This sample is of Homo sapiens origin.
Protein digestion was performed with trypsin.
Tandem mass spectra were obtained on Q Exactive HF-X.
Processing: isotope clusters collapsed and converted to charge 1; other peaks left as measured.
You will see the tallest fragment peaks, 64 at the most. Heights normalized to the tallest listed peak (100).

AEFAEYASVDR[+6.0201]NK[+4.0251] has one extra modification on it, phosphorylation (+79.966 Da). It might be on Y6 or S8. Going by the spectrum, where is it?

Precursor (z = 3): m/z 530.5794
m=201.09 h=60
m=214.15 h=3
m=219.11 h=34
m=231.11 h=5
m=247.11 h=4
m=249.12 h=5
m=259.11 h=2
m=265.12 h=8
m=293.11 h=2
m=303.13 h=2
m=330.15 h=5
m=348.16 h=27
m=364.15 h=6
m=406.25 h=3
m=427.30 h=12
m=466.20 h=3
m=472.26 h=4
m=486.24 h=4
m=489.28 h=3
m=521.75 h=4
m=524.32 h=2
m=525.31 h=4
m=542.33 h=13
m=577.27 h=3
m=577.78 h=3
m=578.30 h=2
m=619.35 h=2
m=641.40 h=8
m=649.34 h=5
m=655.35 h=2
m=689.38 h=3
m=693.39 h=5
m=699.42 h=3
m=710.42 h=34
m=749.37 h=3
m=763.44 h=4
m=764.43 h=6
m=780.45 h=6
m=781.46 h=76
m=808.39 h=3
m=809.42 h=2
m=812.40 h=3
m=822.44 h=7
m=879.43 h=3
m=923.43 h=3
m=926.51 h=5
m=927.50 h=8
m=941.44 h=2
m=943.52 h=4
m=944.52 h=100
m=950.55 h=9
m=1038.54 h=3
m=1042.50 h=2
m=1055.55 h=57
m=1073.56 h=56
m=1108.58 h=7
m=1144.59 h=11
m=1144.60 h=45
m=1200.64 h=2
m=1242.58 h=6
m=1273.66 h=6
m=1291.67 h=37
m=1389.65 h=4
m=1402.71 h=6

The peptide is AEFAEYAS[+79.9663]VDR[+6.0201]NK[+4.0251]; the site is S8. The assignment to S8 agrees with y6 at 808.39 and y7 at 879.43, while the assignment to Y6 does not.

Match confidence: confident
Marked peaks: 427.30 y3, 214.15 y3^2+, 542.33 y4, 641.40 y5, 808.39 y6, 879.43 y7, 1042.50 y8, 521.75 y8^2+, 1242.58 y10, 1389.65 y11, 201.09 b2, 348.16 b3, 524.32 y4-H2O, 525.31 y4-NH3, 710.42 y6-H3PO4, 781.46 y7-H3PO4, 944.52 y8-H3PO4, 1073.56 y9-H3PO4, 577.27 y9-H2O^2+, 1144.60 y10-H3PO4, 1291.67 y11-H3PO4, 330.15 b3-H2O, 219.11 int(FA), 265.12 int(EY-CO), 293.11 int(EY), 364.15 int(AEY)